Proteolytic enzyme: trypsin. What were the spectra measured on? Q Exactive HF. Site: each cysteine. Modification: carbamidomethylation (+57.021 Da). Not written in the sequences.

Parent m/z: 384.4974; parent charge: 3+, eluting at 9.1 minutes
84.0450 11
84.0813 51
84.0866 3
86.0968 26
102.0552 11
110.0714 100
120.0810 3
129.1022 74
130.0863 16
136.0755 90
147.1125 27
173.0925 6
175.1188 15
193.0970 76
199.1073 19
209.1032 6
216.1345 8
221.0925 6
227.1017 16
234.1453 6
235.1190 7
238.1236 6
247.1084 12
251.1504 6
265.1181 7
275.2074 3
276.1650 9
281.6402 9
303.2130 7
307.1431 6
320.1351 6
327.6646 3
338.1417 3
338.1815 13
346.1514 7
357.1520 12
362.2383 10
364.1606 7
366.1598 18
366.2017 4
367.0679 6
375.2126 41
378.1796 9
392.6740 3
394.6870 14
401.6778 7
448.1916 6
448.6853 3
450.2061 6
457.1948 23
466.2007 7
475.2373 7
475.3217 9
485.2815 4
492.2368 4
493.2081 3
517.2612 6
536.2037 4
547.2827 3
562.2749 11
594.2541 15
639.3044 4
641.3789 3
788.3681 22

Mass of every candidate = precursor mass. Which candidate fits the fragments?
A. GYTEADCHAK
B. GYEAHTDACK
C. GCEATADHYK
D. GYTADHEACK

Option B: GYEAHTDACK. Matched b and y ions by option: 3 for A, 10 for B, 2 for C and 5 for D.

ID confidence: secure, 99%
Explained peaks: E-H2O immonium at 84.0450 | K-NH3 immonium at 84.0813 | E immonium at 102.0552 | H immonium at 110.0714 | y(1)-H2O at 129.1022 | y(1)-NH3 at 130.0863 | Y immonium at 136.0755 | y(1) at 147.1125 | a(2) at 193.0970 | int AH at 209.1032 | b(2) at 221.0925 | y(4) 2+ at 247.1084 | y(2) at 307.1431 | y(6)-H2O 2+ at 357.1520 | y(6) 2+ at 366.1598 | y(3) at 378.1796 | y(7)-H2O 2+ at 392.6740 | y(7) 2+ at 401.6778 | y(8)-H2O 2+ at 457.1948 | y(8) 2+ at 466.2007 | y(4) at 493.2081 | y(5) at 594.2541